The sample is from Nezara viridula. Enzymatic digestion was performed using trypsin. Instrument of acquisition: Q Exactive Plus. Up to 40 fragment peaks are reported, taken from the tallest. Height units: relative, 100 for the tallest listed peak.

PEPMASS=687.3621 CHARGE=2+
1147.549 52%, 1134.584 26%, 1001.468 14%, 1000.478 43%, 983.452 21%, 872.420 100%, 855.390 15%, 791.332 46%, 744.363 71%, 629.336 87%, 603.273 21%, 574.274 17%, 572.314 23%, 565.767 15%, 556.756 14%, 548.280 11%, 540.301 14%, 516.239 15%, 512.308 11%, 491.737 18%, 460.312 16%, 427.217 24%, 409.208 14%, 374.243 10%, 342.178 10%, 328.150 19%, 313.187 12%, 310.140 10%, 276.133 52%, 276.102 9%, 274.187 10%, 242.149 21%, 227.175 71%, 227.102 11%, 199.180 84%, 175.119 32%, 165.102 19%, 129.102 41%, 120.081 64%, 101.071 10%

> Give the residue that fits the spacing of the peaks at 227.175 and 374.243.
Here the gap is 147.068, a match for phenylalanine (F) with its residue mass of 147.068.

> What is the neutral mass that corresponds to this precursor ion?
Result 1372.710 Da; calc: (m/z − 1.00728) × 2.

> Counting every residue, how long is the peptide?
It contains 12 residues.

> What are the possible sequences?
LLFQQDGPSNVR - 99%

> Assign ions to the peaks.
y1 175.12; y2 274.19; y5 572.31; y6 629.34; y7 744.36; y8 872.42; y9 1000.48; y10 1147.55; y10++ 574.27; b2 227.18; b3 374.24; y8-NH3 855.39; y9-NH3 983.45; y9-H2O++ 491.74; y10-NH3++ 565.77; a2 199.18; int FQ 276.13; Imm-Q 101.07; Imm-F 120.08

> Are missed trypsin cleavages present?
No missed sites.

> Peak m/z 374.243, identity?
The signal at m/z 374.243 is annotated b3: the first 3 residues (LLF), charge 1+.